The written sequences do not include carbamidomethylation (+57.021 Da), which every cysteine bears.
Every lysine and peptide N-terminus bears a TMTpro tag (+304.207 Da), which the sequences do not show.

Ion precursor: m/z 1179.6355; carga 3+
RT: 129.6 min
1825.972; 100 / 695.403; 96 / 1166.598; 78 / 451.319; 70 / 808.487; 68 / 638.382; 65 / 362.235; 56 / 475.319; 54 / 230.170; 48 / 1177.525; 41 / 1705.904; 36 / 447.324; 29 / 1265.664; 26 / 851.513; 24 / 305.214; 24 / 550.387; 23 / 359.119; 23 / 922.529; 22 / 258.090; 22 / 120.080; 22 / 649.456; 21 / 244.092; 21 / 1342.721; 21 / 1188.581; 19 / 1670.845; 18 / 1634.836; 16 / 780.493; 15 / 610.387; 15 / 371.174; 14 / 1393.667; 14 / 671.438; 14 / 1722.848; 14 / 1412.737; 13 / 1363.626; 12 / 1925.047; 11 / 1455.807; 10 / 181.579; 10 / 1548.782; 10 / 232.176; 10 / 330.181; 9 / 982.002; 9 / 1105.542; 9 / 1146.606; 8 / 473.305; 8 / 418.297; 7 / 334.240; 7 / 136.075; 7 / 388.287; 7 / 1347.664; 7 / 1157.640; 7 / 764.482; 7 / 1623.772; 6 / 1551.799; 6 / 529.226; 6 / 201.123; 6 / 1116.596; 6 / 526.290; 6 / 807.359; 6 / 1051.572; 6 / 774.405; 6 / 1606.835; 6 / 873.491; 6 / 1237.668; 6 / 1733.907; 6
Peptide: GLYGINEDVFLSVPCILGQNGISDVVK and a sodium ion in place of a proton (+21.982 Da), position not fixed by the fragments
Chance of being right: 0.90
Taxon: Mus musculus; Neutral mass: 3535.885 Da
What each peak is:
imm(F) 120.080
imm(Y) 136.075
internal LS 201.123
internal NE 244.092
internal PC 258.090
cleaved tag 305.214
a1 334.240
internal NED 359.119
b1 362.235
internal PCI 371.174
a2 447.324
y1 451.319
b2 475.319
y2 550.387
a3 610.387
b3 638.382
y3 649.456
b4 695.403
a5 780.493
b5 808.487
y5 873.491
b6 922.529
b7 1051.572
y8 1157.640
b8 1166.598
a9 1237.668
b9 1265.664
y10 1342.721
b10 1412.737
y11 1455.807
y14 1825.972
y15 1925.047

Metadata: The biological material was derived from Mus musculus. Digestion of the proteins employed trypsin. Measured on Orbitrap Fusion Lumos.